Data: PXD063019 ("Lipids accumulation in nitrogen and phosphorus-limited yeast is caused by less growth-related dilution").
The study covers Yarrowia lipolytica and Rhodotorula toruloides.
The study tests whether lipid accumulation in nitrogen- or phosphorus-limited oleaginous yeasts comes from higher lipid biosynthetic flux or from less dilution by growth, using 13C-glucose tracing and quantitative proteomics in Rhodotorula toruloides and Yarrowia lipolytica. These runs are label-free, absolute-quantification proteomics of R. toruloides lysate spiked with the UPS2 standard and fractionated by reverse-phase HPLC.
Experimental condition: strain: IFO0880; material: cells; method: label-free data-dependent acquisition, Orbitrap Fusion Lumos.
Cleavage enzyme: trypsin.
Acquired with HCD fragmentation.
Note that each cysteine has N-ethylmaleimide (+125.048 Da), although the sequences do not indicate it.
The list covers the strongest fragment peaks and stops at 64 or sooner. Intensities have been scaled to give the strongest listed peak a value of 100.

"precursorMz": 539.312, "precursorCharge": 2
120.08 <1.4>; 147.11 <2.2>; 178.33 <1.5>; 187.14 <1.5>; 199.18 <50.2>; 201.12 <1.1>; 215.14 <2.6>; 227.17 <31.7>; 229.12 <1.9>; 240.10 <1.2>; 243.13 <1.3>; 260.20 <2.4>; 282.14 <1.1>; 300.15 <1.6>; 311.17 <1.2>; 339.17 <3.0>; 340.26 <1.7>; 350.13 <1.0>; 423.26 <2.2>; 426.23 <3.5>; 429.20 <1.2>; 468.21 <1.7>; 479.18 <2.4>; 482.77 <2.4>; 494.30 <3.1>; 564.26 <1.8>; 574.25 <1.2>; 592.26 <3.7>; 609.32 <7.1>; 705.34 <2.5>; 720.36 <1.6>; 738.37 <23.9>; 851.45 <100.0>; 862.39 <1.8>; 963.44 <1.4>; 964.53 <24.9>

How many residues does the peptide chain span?
Residues: 9.

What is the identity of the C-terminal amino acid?
Lysine (K)

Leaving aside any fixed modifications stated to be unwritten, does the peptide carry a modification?
No, none to report.

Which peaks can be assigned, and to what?
- 147.11: y1
- 260.20: y2
- 423.26: y3
- 494.30: y4
- 609.32: y5
- 738.37: y6
- 851.45: y7
- 426.23: y7^2
- 964.53: y8
- 482.77: y8^2
- 227.17: b2
- 340.26: b3
- 720.36: y6-H2O
- 199.18: a2
- 215.14: internal LE-CO
- 243.13: internal LE
- 350.13: internal DAY
- 429.20: internal LEDA
- 479.18: internal EDAY

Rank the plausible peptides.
{"ILLEDAYIK": 0.99}

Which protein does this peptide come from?
RHTO0S17e00848g1_1 (RHTO0S_17e00848g, A0A061BE95, Rhodotorula toruloides), residues 47 to 55 (other genes whose proteins hold it: 3).

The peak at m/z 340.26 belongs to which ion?
m/z 340.26 = b3; the first 3 residues (ILL), charge 1+.

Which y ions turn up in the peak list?
y1, y2, y3, y4, y5, y6, y7 and y8.

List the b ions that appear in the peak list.
b2 and b3.